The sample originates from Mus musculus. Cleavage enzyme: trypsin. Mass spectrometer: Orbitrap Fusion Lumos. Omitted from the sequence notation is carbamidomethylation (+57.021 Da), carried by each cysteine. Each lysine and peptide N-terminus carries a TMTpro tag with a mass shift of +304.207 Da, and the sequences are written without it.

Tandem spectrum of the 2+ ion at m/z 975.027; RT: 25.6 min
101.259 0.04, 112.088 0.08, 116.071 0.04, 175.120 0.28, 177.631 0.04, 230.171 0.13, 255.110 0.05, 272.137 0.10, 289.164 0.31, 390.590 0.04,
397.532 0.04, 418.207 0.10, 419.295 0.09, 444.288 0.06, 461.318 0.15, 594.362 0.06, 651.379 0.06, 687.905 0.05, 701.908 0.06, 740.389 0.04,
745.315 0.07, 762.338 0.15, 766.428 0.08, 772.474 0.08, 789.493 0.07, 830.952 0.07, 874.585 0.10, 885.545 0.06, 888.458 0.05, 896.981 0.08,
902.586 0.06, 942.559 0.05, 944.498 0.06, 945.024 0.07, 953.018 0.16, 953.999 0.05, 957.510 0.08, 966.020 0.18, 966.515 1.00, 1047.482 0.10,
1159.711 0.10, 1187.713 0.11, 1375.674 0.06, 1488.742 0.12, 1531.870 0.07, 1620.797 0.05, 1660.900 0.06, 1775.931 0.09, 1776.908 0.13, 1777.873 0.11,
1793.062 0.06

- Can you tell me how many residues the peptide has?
  A total of 14 residues.

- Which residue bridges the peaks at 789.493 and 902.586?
  The gap equals 113.093 and corresponds to leucine or isoleucine (L/I), which has a residue mass of 113.084.

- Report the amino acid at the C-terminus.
  Arginine, R.

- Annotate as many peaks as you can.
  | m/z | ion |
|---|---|
| 175.120 | y1 |
| 289.164 | y2 |
| 418.207 | y3 |
| 762.338 | y6 |
| 1047.482 | y9 |
| 1375.674 | y12 |
| 1488.742 | y13 |
| 461.318 | b1 |
| 789.493 | b4 |
| 902.586 | b5 |
| 1187.713 | b8 |
| 594.362 | b8++ |
| 651.379 | b9++ |
| 701.908 | b10++ |
| 1531.870 | b11 |
| 766.428 | b11++ |
| 1660.900 | b12 |
| 830.952 | b12++ |
| 272.137 | y2-NH3 |
| 745.315 | y6-NH3 |
| 772.474 | b4-NH3 |
| 885.545 | b5-NH3 |
| 874.585 | a5 |
| 966.020 | precursor-H2O++ |
| 966.515 | precursor-NH3++ |
| 112.088 | R-NH3 immonium |

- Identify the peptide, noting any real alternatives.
  #1 RLSQIGVENTEENR (99%)

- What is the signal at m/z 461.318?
  The peak at m/z 461.318 comes from b1, that is, the first residue (R), charge 1+.

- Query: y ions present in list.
  y1, y2, y3, y6, y9, y12 and y13.

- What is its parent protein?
  Fructose-bisphosphate aldolase C (Aldoc, P05063), residues 43 to 56.